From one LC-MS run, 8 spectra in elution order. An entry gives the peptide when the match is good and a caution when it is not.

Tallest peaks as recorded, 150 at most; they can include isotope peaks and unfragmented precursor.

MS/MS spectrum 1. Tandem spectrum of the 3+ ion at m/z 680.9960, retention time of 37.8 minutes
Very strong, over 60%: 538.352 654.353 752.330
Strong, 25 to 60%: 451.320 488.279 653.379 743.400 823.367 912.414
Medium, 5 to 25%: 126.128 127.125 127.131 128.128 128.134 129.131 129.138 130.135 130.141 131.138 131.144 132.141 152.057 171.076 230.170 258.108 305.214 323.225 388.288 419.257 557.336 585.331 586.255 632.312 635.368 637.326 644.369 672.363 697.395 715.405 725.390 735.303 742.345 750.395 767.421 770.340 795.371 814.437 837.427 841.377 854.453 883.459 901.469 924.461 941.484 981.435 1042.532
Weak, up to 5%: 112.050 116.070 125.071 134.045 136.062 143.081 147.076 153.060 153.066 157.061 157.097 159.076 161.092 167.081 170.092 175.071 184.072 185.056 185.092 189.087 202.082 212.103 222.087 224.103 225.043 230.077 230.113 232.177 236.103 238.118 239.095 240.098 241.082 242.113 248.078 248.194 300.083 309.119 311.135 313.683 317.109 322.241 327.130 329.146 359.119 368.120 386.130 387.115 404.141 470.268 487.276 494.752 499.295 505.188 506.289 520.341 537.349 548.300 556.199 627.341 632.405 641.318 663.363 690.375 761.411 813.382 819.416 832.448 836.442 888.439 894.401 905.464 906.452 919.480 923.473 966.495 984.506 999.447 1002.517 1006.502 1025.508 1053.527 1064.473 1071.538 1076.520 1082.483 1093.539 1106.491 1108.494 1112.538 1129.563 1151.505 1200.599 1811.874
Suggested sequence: (tmtpro)-NS(ph)PSAASTSSNDSK(tmtpro) 99%
Matched peaks:
reporter: 126.128
reporter: 127.125
reporter: 127.131
reporter: 128.128
reporter: 128.134
reporter: 129.131
reporter: 129.138
reporter: 130.135
reporter: 130.141
reporter: 131.138
reporter: 131.144
reporter: 132.141
internal AA: 143.081
internal SS-CO: 147.076
internal SS-H2O: 157.061
internal PS-CO: 157.097
internal SA: 159.076
internal ST-CO: 161.092
internal PS-H2O: 167.081
internal ST-H2O: 171.076
internal SS: 175.071
internal SN-H2O: 184.072
internal PS: 185.092
internal ST: 189.087
internal SN: 202.082
internal SAA-H2O: 212.103
internal ND: 230.077
internal SAA: 230.113
tag ion: 305.214
internal SND: 317.109
internal SSND: 404.141
b1: 419.257
y1: 451.320
b2-H3PO4: 488.279
y2-H2O: 520.341
y2: 538.352
b3-H3PO4: 585.331
b2: 586.255
y3-H2O: 635.368
y3: 653.379
b4-H3PO4: 672.363
a4: 742.345
b5-H3PO4: 743.400
y4-NH3: 750.395
b4-H2O: 752.330
y4: 767.421
b4: 770.340
a5: 813.382
b6-H3PO4: 814.437
b5-H2O: 823.367
y5-H2O: 836.442
y5-NH3: 837.427
b5: 841.377
y5: 854.453
b6-H2O: 894.401
b7-H3PO4: 901.469
b6: 912.414
y6-H2O: 923.473
y6-NH3: 924.461
y6: 941.484
b7-H2O: 981.435
b7: 999.447
b8-H3PO4: 1002.517
y7-NH3: 1025.508
y7: 1042.532
b8-H2O: 1082.483
y8-NH3: 1112.538
y8: 1129.563
y9: 1200.599

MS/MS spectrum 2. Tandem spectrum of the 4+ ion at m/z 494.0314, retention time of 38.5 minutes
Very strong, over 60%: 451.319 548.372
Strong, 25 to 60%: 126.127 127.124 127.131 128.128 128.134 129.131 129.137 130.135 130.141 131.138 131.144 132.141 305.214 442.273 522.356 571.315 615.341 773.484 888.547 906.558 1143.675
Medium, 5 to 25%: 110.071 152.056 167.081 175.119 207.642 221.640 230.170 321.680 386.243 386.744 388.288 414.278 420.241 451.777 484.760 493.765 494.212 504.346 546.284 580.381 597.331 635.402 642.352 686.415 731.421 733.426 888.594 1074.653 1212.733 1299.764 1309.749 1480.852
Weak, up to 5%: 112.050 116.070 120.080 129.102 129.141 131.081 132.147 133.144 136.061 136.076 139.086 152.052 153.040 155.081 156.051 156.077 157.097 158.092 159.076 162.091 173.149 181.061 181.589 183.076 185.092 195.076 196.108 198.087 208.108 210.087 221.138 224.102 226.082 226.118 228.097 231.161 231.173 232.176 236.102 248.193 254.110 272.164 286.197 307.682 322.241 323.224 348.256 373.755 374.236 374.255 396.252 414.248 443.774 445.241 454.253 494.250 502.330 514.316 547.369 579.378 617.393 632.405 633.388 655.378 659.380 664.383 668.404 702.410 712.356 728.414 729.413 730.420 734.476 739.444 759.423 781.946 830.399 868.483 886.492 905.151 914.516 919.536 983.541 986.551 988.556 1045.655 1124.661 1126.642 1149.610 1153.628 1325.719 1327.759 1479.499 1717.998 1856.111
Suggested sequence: (tmtpro)-HEAK(tmtpro)S(ph)PSPK(tmtpro) 95%
Matched peaks:
Imm-H: 110.071
reporter: 126.127
reporter: 127.124
reporter: 127.131
reporter: 128.128
reporter: 128.134
reporter: 129.131
reporter: 129.137
reporter: 129.141
reporter: 130.135
reporter: 130.141
reporter: 131.138
reporter: 131.144
reporter: 132.141
reporter: 132.147
reporter: 133.144
b1++: 221.640
tag ion: 305.214
b3++: 321.680
a1: 414.278
b1: 442.273
y1: 451.319
y2: 548.372
b2: 571.315
y3-H2O: 617.393
internal EAK(tmtpro): 633.388
y3: 635.402
b3: 642.352
b7-H3PO4++: 664.383
b4: 1074.653
b5-H3PO4: 1143.675
b7-H3PO4: 1327.759

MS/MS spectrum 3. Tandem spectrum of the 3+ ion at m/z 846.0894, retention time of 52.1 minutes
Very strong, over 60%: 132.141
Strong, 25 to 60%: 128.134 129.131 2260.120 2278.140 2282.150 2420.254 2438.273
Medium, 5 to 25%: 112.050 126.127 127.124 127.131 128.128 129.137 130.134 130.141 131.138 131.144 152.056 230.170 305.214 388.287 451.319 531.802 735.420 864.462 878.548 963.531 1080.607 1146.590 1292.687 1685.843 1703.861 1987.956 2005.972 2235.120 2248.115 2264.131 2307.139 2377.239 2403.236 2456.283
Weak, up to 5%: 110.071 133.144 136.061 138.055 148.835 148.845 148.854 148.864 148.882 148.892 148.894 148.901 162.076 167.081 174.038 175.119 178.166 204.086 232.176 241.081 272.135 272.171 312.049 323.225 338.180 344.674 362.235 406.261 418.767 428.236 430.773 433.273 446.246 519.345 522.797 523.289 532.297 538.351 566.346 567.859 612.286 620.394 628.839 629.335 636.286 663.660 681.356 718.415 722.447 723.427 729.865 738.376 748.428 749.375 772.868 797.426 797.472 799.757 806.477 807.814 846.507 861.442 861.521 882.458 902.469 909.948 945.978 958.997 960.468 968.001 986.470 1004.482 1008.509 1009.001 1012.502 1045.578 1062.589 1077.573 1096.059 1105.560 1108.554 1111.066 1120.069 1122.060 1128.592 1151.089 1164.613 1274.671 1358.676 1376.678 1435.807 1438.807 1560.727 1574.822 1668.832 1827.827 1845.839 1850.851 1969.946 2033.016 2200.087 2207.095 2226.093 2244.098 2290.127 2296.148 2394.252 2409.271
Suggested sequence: (tmtpro)-TLTDEVNS(ph)PDSDRRDK(tmtpro) 90% / (tmtpro)-TLTDEVNSPDS(ph)DRRDK(tmtpro) 10%
Matched peaks (top candidate):
reporter: 126.127
reporter: 127.124
reporter: 127.131
reporter: 128.128
reporter: 128.134
reporter: 129.131
reporter: 129.137
reporter: 130.134
reporter: 130.141
reporter: 131.138
reporter: 131.144
reporter: 132.141
reporter: 133.144
tag ion: 305.214
b1: 406.261
internal DRR: 428.236
y4-H2O++: 430.773
y1: 451.319
b2: 519.345
y6-H2O++: 531.802
y2: 566.346
b3: 620.394
y9-H3PO4++: 681.356
y3: 722.447
b4: 735.420
y10-H3PO4++: 738.376
y4-NH3: 861.521
b5: 864.462
y4: 878.548
y13-H3PO4++: 909.948
y14-H3PO4++: 960.468
b6: 963.531
y6-H2O: 1062.589
b7: 1077.573
y6: 1080.607
b8-H3PO4: 1146.590
y8-H2O: 1274.671
y8: 1292.687
b10-H3PO4: 1358.676
b12-H3PO4: 1560.727
y11-H3PO4: 1574.822
y12-H3PO4: 1703.861
b15-H3PO4: 1987.956
y15-H3PO4: 2033.016

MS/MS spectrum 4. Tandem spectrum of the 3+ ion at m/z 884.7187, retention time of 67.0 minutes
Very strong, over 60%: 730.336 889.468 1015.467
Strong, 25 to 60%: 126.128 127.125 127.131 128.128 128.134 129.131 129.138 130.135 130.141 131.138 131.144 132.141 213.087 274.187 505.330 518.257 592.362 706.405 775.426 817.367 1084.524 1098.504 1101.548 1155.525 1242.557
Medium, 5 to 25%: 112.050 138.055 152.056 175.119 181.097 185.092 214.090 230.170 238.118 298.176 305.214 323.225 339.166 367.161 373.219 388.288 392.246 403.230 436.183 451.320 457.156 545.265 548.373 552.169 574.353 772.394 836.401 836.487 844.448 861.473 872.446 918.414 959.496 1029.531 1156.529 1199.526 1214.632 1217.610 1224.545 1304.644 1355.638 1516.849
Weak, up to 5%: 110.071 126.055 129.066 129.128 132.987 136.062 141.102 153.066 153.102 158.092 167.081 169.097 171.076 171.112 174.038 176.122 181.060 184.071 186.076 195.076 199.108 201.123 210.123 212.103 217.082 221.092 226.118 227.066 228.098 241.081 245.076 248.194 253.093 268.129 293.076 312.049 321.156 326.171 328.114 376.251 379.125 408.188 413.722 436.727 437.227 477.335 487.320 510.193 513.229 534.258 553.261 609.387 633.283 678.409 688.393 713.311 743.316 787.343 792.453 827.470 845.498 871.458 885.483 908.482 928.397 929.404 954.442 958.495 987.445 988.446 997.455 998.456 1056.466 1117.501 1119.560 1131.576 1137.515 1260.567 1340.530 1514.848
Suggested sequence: (tmtpro)-SLSNS(ph)NPDISGT(ph)PTSPDDEVR 99%
Matched peaks:
reporter: 126.128
reporter: 127.125
reporter: 127.131
reporter: 128.128
reporter: 128.134
reporter: 129.128
reporter: 129.131
reporter: 129.138
reporter: 130.135
reporter: 130.141
reporter: 131.138
reporter: 131.144
reporter: 132.141
y1-NH3: 158.092
internal SP-H2O: 167.081
internal PT-CO: 171.112
y1: 175.119
y1 isotope: 176.122
internal PT-H2O: 181.097
internal SP: 185.092
internal PT: 199.108
internal LS: 201.123
internal NP: 212.103
internal PD: 213.087
internal PD isotope: 214.090
internal DE-CO: 217.082
internal DE-H2O: 227.066
internal DE: 245.076
y2: 274.187
tag ion: 305.214
internal PDI: 326.171
internal PDD: 328.114
b1: 392.246
y3: 403.230
internal PDDE: 457.156
a2: 477.335
b2-H2O: 487.320
b2: 505.330
y4: 518.257
b3-H2O: 574.353
b3: 592.362
y5: 633.283
a4: 678.409
b4-H2O: 688.393
b4: 706.405
y6-NH3: 713.311
y6: 730.336
b5-H3PO4: 775.426
y7: 817.367
b6-H3PO4: 889.468
y8: 918.414
b6: 987.445
b6 isotope: 988.446
y9-H2O: 997.455
y9-H2O isotope: 998.456
y9: 1015.467
y10-H3PO4: 1098.504
b8-H3PO4: 1101.548
y11-H3PO4: 1155.525
y11-H3PO4 isotope: 1156.529
b8: 1199.526
b9-H3PO4: 1214.632
y12-H3PO4: 1242.557
y12: 1340.530
y13-H3PO4: 1355.638

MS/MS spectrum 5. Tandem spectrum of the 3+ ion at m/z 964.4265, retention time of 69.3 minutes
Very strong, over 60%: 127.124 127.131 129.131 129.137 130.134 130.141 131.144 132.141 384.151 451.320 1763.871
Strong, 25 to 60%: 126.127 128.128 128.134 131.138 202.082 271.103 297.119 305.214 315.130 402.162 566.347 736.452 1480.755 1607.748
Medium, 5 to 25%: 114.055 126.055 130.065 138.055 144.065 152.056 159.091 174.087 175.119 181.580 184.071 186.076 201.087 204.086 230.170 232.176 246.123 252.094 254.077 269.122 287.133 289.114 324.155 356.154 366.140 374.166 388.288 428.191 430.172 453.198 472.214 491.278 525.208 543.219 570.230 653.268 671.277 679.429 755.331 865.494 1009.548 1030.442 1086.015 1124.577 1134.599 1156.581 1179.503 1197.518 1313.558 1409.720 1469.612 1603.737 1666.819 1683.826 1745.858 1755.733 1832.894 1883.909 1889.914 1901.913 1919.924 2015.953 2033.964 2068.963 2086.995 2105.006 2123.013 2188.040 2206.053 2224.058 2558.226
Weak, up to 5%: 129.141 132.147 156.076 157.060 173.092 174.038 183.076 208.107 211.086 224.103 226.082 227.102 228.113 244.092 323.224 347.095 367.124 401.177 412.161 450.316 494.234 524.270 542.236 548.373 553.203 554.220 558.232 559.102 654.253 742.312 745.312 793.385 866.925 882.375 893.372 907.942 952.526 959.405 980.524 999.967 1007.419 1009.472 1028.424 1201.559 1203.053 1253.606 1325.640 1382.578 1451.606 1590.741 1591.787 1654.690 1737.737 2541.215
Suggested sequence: (ac)-ASNSWTANSS(ph)PGEAREDGSEGLDK(tmtpro) 80% / (ac)-ASNSWTANS(ph)SPGEAREDGSEGLDK(tmtpro) 20%
Matched peaks (top candidate):
b1: 114.055
reporter: 126.127
reporter: 127.124
reporter: 127.131
reporter: 128.128
reporter: 128.134
reporter: 129.131
reporter: 129.137
reporter: 129.141
reporter: 130.134
reporter: 130.141
reporter: 131.138
reporter: 131.144
reporter: 132.141
reporter: 132.147
Imm-W: 159.091
a2: 173.092
internal SN-CO: 174.087
b2-H2O: 183.076
internal SN-H2O: 184.071
b2: 201.087
internal SN: 202.082
internal SNS-H2O: 271.103
a3: 287.133
internal SNS: 289.114
b3-H2O: 297.119
tag ion: 305.214
b3: 315.130
a4: 374.166
b4-H2O: 384.151
internal RED: 401.177
b4: 402.162
y1: 451.320
internal ARED: 472.214
y2: 566.347
b5-H2O: 570.230
b6-H2O: 671.277
y3: 679.429
y4: 736.452
b7-H2O: 742.312
y5: 865.494
y6: 952.526
y7: 1009.548
y8: 1124.577
y9: 1253.606
y10: 1409.720
y11: 1480.755
y12-H2O: 1591.787
y13: 1666.819
y14-H2O: 1745.858
y14: 1763.871
y15-H3PO4: 1832.894
y16-H3PO4: 1919.924
y17-H3PO4: 2033.964
y18-H3PO4: 2105.006
y19-H3PO4: 2206.053

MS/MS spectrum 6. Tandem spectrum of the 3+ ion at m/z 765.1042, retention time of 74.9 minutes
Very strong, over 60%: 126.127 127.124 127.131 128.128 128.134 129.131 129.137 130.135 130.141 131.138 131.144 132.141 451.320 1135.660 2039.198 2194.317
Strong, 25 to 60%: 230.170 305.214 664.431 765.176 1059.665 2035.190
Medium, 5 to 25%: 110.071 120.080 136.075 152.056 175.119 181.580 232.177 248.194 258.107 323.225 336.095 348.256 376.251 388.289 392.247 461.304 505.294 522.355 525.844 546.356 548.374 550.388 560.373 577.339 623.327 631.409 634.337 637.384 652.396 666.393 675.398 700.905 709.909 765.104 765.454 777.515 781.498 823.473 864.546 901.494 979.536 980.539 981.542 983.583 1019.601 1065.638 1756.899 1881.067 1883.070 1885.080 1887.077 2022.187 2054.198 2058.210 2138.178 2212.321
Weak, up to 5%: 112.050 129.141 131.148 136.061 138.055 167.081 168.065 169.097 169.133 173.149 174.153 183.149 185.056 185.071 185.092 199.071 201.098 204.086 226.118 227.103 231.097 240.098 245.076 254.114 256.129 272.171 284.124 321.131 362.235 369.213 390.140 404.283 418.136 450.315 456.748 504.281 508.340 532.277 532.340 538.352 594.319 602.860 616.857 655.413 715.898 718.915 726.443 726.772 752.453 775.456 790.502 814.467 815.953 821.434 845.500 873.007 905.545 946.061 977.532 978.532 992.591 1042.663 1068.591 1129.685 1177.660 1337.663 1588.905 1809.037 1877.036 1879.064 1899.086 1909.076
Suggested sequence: (tmtpro)-AEEK(tmtpro)S(ph)PVSINVK(tmtpro) 95%
Matched peaks:
reporter: 126.127
reporter: 127.124
reporter: 127.131
reporter: 128.128
reporter: 128.134
reporter: 129.131
reporter: 129.137
reporter: 129.141
reporter: 130.135
reporter: 130.141
reporter: 131.138
reporter: 131.144
reporter: 131.148
reporter: 132.141
tag ion: 305.214
a1: 348.256
b1: 376.251
y1: 451.320
b2: 505.294
y2: 550.388
b6-H3PO4++: 616.857
b3: 634.337
y3: 664.431
b7-H3PO4++: 666.393
b8-H3PO4++: 709.909
precursor+++: 765.104
y4: 777.515
y9-H3PO4++: 781.498
b10-H3PO4++: 823.473
y5: 864.546
b11-H3PO4++: 873.007
y7-H2O: 1042.663
y8-H3PO4: 1129.685
b5-H3PO4: 1135.660

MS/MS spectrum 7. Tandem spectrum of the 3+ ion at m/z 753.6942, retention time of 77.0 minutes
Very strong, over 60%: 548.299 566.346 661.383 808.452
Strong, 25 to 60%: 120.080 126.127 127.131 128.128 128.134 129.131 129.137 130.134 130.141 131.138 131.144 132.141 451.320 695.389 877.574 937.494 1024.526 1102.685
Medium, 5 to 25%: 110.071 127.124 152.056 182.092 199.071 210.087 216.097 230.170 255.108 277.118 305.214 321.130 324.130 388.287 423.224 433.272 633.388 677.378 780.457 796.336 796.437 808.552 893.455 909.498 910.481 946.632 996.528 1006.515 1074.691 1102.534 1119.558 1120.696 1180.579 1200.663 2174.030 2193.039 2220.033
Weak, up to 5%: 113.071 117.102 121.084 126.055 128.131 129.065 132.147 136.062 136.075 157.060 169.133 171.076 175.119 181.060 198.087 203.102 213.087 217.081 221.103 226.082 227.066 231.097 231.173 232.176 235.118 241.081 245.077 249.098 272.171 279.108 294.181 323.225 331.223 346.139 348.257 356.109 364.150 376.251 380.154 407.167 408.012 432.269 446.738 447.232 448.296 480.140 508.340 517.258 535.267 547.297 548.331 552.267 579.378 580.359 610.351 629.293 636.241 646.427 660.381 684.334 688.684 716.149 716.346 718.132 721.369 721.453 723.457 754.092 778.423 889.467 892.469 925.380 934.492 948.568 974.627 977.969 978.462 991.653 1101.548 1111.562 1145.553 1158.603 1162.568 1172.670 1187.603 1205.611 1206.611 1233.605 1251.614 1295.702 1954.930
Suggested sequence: (tmtpro)-QDLFESSS(ph)ANTEDK(tmtpro) 55% / (tmtpro)-QDLFESS(ph)SANTEDK(tmtpro) 45%
Matched peaks (top candidate):
Imm-F: 120.080
Imm-F isotope: 121.084
reporter: 126.127
reporter: 127.124
reporter: 127.131
reporter: 128.128
reporter: 128.131
reporter: 128.134
reporter: 129.131
reporter: 129.137
reporter: 130.134
reporter: 130.141
reporter: 131.138
reporter: 131.144
reporter: 132.141
reporter: 132.147
internal NT-H2O: 198.087
internal ES-H2O: 199.071
internal TE-CO: 203.102
internal TE-H2O: 213.087
internal NT: 216.097
internal ES: 217.081
internal ED-H2O: 227.066
internal TE: 231.097
internal ED: 245.077
internal FE: 277.118
tag ion: 305.214
internal FES-H2O: 346.139
internal FES: 364.150
b1: 433.272
y5-H2O++: 446.738
y5-NH3++: 447.232
y1: 451.320
b2: 548.299
y2-H2O: 548.331
y2: 566.346
a3: 633.388
b3: 661.383
y3-H2O: 677.378
y3: 695.389
y4-H2O: 778.423
a4: 780.457
y4: 796.437
b4: 808.452
y5-H2O: 892.469
y5-NH3: 893.455
a5: 909.498
y5: 910.481
b5: 937.494
a6: 996.528
b6-H2O: 1006.515
b6: 1024.526
b7: 1111.562
b8-H3PO4: 1180.579
b9-H3PO4: 1251.614

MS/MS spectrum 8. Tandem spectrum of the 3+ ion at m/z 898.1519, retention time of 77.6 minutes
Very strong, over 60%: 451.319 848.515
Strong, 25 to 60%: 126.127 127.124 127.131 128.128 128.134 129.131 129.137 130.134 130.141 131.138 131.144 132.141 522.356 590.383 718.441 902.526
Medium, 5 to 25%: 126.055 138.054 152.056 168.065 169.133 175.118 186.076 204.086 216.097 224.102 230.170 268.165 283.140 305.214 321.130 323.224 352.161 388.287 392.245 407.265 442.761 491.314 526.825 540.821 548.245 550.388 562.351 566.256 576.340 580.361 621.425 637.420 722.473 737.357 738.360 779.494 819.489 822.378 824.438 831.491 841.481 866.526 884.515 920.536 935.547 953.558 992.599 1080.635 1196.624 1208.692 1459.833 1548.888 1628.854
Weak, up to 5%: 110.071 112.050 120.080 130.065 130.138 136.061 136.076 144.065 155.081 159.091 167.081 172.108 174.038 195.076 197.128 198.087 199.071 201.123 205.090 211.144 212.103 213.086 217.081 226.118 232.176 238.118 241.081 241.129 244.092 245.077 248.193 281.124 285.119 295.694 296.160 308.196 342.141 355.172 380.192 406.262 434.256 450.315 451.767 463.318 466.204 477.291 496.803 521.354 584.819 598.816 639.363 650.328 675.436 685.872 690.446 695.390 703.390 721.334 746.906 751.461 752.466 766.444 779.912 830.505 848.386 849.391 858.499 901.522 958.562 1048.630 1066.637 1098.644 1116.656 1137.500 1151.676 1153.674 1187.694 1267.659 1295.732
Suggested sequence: (tmtpro)-SVVQTT(ph)PVAGSQSLSSGTVAK(tmtpro) 75% / (tmtpro)-SVVQTTPVAGS(ph)QSLSSGTVAK(tmtpro) 25%
Matched peaks (top candidate):
reporter: 126.127
reporter: 127.124
reporter: 127.131
reporter: 128.128
reporter: 128.134
reporter: 129.131
reporter: 129.137
reporter: 130.134
reporter: 130.138
reporter: 130.141
reporter: 131.138
reporter: 131.144
reporter: 132.141
internal PV-CO: 169.133
internal PV: 197.128
internal SQ-H2O: 198.087
internal SL: 201.123
internal SQ: 216.097
internal PVA: 268.165
tag ion: 305.214
b1: 392.245
y1: 451.319
a2: 463.318
b2: 491.314
y2: 522.356
b3: 590.383
y3: 621.425
a4: 690.446
b4: 718.441
y4: 722.473
y5: 779.494
b5: 819.489
y6-H2O: 848.515
y6: 866.526
b6-H3PO4: 902.526
y7-H2O: 935.547
y7: 953.558
y8-H2O: 1048.630
y8: 1066.637
b8-H3PO4: 1098.644
y9: 1153.674
b8: 1196.624
b9: 1267.659

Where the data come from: Organism: Mus musculus. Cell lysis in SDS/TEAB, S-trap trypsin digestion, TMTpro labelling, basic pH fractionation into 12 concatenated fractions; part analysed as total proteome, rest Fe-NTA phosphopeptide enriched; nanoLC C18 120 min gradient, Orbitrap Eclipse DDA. Proteolysis: trypsin.